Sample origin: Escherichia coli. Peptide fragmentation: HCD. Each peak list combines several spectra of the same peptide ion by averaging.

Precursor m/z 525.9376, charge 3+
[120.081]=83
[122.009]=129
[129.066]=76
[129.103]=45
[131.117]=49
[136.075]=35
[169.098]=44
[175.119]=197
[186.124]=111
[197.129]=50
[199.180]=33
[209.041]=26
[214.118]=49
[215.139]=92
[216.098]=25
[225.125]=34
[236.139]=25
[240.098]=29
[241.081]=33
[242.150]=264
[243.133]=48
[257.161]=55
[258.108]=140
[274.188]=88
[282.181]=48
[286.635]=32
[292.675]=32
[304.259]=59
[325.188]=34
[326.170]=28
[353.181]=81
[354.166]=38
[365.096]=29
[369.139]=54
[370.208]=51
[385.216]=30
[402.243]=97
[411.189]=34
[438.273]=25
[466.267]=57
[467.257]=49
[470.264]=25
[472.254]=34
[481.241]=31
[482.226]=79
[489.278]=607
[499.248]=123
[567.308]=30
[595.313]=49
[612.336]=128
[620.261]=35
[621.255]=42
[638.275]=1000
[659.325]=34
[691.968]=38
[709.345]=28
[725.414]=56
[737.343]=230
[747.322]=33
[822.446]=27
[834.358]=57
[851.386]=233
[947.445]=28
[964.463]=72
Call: GALQEILNVC[Methylthio]SQVR
Reliability: secure
Mods: methylthio (MMTS) blocking on C10; Theoretical neutral mass: 1574.7909 Da; Intensity explained: 78%; Species: Escherichia coli; Order not shown by the fragments: G1-A2
Assigned peaks:
mz,ion
638.275,y5
489.278,y4
242.150,b3
851.386,y7
737.343,y6
175.119,y1
258.108,QE internal
612.336,b6
499.248,b5
186.124,NV-CO internal
402.243,y3
215.139,EI-CO internal
274.188,y2
353.181,b4-NH3
482.226,b5-NH3
129.066,b2
964.463,y8
834.358,y7-NH3
725.414,b7
257.161,y2-NH3
370.208,b4
595.313,b6-NH3
214.118,NV internal
243.133,EI internal
620.261,y5-H2O
225.125,EI-H2O internal
472.254,y4-NH3
481.241,b5-H2O
385.216,y3-NH3
365.096,C[Methylthio]SQ internal
240.098,QE-H2O internal
947.445,y8-NH3
216.098,SQ internal
236.139,y4-H2O++
470.264,EILN internal